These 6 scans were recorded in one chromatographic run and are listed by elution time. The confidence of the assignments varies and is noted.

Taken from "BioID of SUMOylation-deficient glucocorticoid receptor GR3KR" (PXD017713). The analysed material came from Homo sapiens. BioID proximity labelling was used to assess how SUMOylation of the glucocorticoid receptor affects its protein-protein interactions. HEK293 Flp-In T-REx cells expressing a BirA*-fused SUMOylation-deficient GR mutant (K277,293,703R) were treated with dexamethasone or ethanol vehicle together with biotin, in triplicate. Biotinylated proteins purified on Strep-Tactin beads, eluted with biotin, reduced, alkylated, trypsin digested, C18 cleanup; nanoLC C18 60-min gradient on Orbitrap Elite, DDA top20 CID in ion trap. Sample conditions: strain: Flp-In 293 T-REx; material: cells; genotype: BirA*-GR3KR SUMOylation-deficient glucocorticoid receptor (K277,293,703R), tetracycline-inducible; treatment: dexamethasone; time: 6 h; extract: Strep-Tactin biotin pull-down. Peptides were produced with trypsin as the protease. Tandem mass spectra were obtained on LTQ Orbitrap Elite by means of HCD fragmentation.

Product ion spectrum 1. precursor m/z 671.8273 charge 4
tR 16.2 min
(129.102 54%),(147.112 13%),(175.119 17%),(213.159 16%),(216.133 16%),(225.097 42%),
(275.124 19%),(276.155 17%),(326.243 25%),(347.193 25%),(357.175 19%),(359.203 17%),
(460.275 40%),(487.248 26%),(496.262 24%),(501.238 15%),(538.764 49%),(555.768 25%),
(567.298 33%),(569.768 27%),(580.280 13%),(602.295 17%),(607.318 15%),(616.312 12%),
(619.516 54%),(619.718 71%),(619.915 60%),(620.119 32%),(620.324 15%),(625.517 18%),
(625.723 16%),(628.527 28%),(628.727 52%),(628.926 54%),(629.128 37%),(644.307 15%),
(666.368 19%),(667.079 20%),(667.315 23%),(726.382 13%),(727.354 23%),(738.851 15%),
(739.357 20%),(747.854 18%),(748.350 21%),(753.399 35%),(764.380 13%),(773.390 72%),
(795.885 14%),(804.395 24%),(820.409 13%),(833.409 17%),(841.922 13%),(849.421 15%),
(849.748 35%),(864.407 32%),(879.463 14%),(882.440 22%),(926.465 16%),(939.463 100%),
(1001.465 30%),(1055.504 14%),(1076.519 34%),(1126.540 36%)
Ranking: {"HSVQQFHHHPSTALHGESVAHSPR with an M+1 precursor": "high"}
Share of listed intensity explained: 51%; Protein match: Chromodomain-helicase-DNA-binding protein 7 (CHD7, Q9P2D1); Protein's organism: Homo sapiens
Explained peaks:
175.119,y(1)
225.097,b(2)
275.124,int. HH
357.175,int. PSTA
359.203,y(3)
496.262,y(4)
501.238,b(8)++
538.764,y(10)++
567.298,y(5)
569.768,b(9)++
580.280,b(5)
607.318,int. PSTALH
644.307,b(17)+++
666.368,y(6)
667.079,precursor-H2O++++
667.315,precursor-NH3++++
727.354,b(6)
738.851,b(13)-H2O++
739.357,b(13)-H2O++ isotope
747.854,b(13)++
748.350,b(13)++ isotope
753.399,y(7)
764.380,y(15)-H2O++
773.390,y(15)++
795.885,b(14)-NH3++
804.395,b(14)++
820.409,y(22)+++
833.409,y(16)-NH3++
841.922,y(16)++
849.421,y(23)+++
864.407,b(7)
882.440,y(8)
939.463,y(9)
1001.465,b(8)
1076.519,y(10)

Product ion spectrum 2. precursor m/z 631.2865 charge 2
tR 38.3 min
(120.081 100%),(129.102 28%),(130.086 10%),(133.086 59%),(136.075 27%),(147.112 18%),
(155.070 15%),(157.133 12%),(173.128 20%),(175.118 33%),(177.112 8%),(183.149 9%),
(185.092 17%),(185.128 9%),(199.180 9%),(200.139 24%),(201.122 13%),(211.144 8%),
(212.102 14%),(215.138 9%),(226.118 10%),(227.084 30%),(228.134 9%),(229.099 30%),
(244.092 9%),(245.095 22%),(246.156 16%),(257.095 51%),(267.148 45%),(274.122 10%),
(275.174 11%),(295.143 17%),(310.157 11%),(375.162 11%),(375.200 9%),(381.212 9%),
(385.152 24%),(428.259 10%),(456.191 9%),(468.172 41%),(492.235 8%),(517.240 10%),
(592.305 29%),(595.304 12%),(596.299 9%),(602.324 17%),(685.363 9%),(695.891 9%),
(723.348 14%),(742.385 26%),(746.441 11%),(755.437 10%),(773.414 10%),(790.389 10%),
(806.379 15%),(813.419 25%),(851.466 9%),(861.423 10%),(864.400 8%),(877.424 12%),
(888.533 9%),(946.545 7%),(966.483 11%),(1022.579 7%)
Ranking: {"C[Pyro-carbamidomethyl]LQAGM[Oxidation]NLEAR": "medium"}
Explained peaks:
175.118,y(1)
229.099,a(2)
246.156,y(2)
257.095,b(2)
375.200,y(3)
385.152,b(3)
456.191,b(4)
602.324,y(5)
685.363,y(6)-CH4SO
742.385,y(7)-CH4SO
806.379,y(7)
813.419,y(8)-CH4SO
877.424,y(8)

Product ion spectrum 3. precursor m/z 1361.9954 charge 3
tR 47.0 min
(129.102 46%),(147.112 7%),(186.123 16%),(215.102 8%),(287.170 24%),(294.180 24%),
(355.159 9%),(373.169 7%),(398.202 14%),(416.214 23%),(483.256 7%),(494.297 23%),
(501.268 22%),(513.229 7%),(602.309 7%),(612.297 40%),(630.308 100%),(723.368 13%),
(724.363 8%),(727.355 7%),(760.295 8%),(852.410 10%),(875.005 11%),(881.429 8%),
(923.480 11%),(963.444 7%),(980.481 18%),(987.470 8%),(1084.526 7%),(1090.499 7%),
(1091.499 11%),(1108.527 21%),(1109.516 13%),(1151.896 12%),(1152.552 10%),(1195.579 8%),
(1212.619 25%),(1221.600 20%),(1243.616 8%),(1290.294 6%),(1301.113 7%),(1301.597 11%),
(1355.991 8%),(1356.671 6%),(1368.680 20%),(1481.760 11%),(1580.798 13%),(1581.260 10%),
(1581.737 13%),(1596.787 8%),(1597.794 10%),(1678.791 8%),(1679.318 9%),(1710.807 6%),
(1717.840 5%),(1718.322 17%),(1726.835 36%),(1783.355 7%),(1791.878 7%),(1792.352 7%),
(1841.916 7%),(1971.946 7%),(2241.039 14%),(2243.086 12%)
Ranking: {"VDTGKEPPVGTTTSTQNKPMTWEDIFIQQENDSIFK with an M+2 precursor": "high"}
Share of listed intensity explained: 70%; Protein match: Transcriptional regulator Kaiso (ZBTB33, Q86T24); Protein's organism: Homo sapiens
Explained peaks:
129.102,y(1)-H2O
147.112,y(1)
186.123,int. GK
215.102,b(2)
287.170,int. TGK
294.180,y(2)
355.159,b(4)-H2O
373.169,b(4)
416.214,int. TGKE
483.256,b(5)-H2O
494.297,y(4)
501.268,b(5)
602.309,y(10)-H2O++
612.297,b(6)-H2O
630.308,b(6)
723.368,y(6)
727.355,b(7)
760.295,int. PMTWED
852.410,y(7)
923.480,b(9)
963.444,y(8)-NH3
980.481,y(8)
1090.499,y(9)-H2O
1091.499,y(9)-NH3
1108.527,y(9)
1221.600,y(10)
1301.113,b(24)++
1368.680,y(11)
1481.760,y(12)
1596.787,y(13)
1597.794,y(13) isotope
1717.840,y(30)-H2O++
1718.322,y(30)-NH3++
1726.835,y(30)++
1841.916,b(18)
2241.039,y(18)

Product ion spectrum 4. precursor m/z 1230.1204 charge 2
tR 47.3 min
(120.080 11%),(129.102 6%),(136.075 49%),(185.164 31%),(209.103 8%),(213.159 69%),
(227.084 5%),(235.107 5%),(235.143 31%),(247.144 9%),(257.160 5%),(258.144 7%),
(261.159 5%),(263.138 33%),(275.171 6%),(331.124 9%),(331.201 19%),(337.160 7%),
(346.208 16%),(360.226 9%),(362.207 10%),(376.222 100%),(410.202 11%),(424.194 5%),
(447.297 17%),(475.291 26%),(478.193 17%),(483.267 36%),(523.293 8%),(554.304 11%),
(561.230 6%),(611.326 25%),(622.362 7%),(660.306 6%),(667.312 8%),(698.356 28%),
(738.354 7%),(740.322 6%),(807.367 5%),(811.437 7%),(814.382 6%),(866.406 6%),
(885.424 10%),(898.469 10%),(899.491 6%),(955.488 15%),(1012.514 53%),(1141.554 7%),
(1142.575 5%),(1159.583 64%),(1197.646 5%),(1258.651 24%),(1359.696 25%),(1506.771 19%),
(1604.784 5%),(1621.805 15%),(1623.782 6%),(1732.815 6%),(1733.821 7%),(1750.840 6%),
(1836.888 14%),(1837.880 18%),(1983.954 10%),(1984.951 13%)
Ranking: {"LVYVFSQDFTVFGGSLSGAHAQK with an M+1 precursor": "fairly high", "LVYVFSQ[Deamidated]DFTVFGGSLSGAHAQK": "very low"}
Share of listed intensity explained: 85%; Protein match: Propionyl-CoA carboxylase beta chain, mitochondrial (PCCB, P05166); Protein's organism: Homo sapiens
Explained peaks (top candidate):
120.080,immonium F
129.102,y(1)-H2O
136.075,immonium Y
185.164,a(2)
209.103,int. AH
213.159,b(2)
235.107,int. FS
235.143,int. VY-CO
247.144,int. VF
257.160,y(2)-H2O
258.144,y(2)-NH3
263.138,int. VY
275.171,y(2)
331.124,int. SQD
337.160,int. HAQ
346.208,y(3)
362.207,int. VYV
376.222,b(3)
447.297,a(4)
475.291,b(4)
478.193,int. FSQD
483.267,y(4)
554.304,y(5)
611.326,y(6)
622.362,b(5)
698.356,y(7)
811.437,y(8)
898.469,y(9)
955.488,y(10)
1012.514,y(11)
1159.583,y(12)
1258.651,y(13)
1359.696,y(14)
1506.771,y(15)
1604.784,y(16)-NH3
1621.805,y(16)
1732.815,y(17)-NH3
1733.821,y(17)-NH3 isotope
1836.888,y(18)
1837.880,y(18) isotope
1983.954,y(19)
1984.951,y(19) isotope

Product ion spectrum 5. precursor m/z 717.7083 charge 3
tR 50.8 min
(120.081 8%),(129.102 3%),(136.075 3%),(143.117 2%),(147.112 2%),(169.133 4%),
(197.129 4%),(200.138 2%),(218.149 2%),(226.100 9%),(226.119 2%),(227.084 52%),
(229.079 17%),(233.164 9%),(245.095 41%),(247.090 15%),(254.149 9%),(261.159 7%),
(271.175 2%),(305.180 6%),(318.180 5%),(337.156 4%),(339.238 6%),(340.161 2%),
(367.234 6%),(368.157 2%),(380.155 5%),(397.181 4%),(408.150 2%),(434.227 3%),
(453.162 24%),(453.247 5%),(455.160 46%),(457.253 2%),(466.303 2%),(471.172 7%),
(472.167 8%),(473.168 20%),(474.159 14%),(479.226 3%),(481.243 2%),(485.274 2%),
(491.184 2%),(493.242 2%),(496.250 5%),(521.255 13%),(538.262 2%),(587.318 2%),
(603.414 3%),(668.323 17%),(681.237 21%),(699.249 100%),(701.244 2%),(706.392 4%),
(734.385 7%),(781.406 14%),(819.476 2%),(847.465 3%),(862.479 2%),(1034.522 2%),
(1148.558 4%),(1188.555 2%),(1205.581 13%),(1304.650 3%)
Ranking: {"IFGYPVGIVGNN[Ammonia-loss]GVLFSESAK": "low", "IFGYPVGIVGN[Ammonia-loss]NGVLFSESAK": "very low"}
Explained peaks (top candidate):
120.081,immonium F
129.102,y(1)-H2O
136.075,immonium Y
147.112,y(1)
200.138,y(2)-H2O
218.149,y(2)
233.164,a(2)
254.149,int. PVG
261.159,b(2)
305.180,y(3)
318.180,b(3)
367.234,int. PVGI
368.157,int. FGY
434.227,y(4)
453.247,a(4)
466.303,int. PVGIV
481.243,b(4)
521.255,y(5)
668.323,y(6)
706.392,a(7)
734.385,b(7)
781.406,y(7)
819.476,a(8)
847.465,b(8)
1034.522,y(10)
1148.558,y(11)
1188.555,y(12)-NH3
1205.581,y(12)
1304.650,y(13)

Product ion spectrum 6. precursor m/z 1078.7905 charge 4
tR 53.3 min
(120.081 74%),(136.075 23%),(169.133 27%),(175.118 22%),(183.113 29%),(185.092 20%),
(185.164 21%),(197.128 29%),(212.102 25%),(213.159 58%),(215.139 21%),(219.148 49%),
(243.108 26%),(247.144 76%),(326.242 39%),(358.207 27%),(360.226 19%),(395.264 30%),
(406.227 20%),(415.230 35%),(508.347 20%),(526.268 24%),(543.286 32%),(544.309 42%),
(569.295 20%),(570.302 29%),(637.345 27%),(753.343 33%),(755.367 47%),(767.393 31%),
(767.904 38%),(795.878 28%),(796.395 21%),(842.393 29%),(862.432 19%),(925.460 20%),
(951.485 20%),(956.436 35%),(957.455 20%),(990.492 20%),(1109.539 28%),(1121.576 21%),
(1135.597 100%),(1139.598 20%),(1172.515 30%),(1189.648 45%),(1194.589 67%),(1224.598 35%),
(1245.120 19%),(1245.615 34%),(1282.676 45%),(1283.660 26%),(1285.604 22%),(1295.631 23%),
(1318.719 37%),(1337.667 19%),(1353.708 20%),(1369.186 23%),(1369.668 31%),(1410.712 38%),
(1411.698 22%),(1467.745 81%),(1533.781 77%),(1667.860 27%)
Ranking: {"VFLTTPDAAGVN[Deamidated]QLFFTTPDLSAQHLQLLTDNSPDQGPNK": "low", "VFLTTPDAAGVNQLFFTTPDLSAQHLQLLTDNSPDQGPNK with an M+1 precursor": "very low", "VFLTTPDAAGVNQ[Deamidated]LFFTTPDLSAQHLQLLTDNSPDQGPNK": "very low"}
Protein match: Nuclear receptor subfamily 2 group C member 1 (NR2C1, P13056); Protein's organism: Homo sapiens
Explained peaks (top candidate):
120.081,immonium F
219.148,a(2)
247.144,b(2)
358.207,y(3)
360.226,b(3)
415.230,y(4)
526.268,y(5)-NH3
543.286,y(5)
544.309,b(5)-H2O
755.367,y(7)
842.393,y(8)
956.436,y(9)
1172.515,y(11)
1194.589,y(22)++
1245.120,y(23)++
1245.615,y(23)++ isotope
1285.604,y(12)
1295.631,y(24)++
1369.186,y(25)++
1410.712,b(14)-H2O
1411.698,b(14)-NH3